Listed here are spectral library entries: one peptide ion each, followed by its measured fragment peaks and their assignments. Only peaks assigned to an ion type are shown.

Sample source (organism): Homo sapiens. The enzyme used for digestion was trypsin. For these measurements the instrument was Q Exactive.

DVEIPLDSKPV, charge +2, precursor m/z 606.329
#1 (541.299, 999) <internal-PLDSK>
#2 (755.430, 752) <y7>
#3 (344.145, 501) <b3>
#4 (215.103, 300) <b2>
#5 (413.203, 277) <internal-PLDS>
#6 (187.108, 236) <a2>
#7 (326.171, 206) <internal-PLD>
#8 (378.219, 103) <y7^2>
#9 (215.138, 96) <y2>
#10 (545.292, 92) <y5>
#11 (331.161, 61) <internal-DSK>
#12 (313.151, 55) <internal-DSK-18>
#13 (430.265, 41) <y4>
#14 (183.149, 30) <internal-IP-28>
#15 (343.234, 29) <y3>
#16 (211.144, 29) <internal-IP>
#17 (316.151, 28) <a3>
#18 (197.128, 13) <y2-18>
#19 (229.118, 10) <internal-VE>
Assignment confidence: 0.99

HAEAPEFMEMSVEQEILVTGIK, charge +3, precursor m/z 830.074
#1 (1042.422, 999) <b9>
#2 (782.341, 979) <b7>
#3 (1129.653, 715) <y10>
#4 (913.384, 518) <b8>
#5 (1242.491, 433) <b11-18>
#6 (635.277, 225) <b6>
#7 (418.266, 176) <y4>
#8 (630.420, 154) <y6>
#9 (743.504, 137) <y7>
#10 (872.550, 117) <y8>
#11 (517.336, 107) <y5>
#12 (409.183, 80) <b4>
#13 (521.717, 58) <b9^2>
#14 (512.721, 31) <b9-18^2>
#15 (317.220, 29) <y3>
#16 (147.113, 26) <y1>
#17 (120.081, 23) <F immonium>
#18 (258.108, 22) <internal-EQ>
#19 (374.173, 21) <internal-PEF>
#20 (371.194, 21) <internal-QEI>
#21 (209.103, 19) <b2>
#22 (261.090, 17) <internal-ME>
Assignment confidence: 0.99

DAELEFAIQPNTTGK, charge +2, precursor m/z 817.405
#1 (617.324, 999) <y6>
#2 (1076.571, 599) <y10>
#3 (929.506, 473) <y9>
#4 (728.359, 383) <y7-17>
#5 (858.466, 319) <y8>
#6 (316.114, 182) <b3>
#7 (599.309, 140) <y6-18>
#8 (745.388, 91) <y7>
#9 (187.071, 53) <b2>
#10 (429.198, 48) <b4>
#11 (243.134, 35) <internal-EL>
#12 (305.181, 28) <y3>
#13 (406.228, 23) <y4>
#14 (159.076, 18) <a2>
#15 (411.186, 15) <b4-18>
#16 (204.135, 14) <y2>
Assignment confidence: 0.99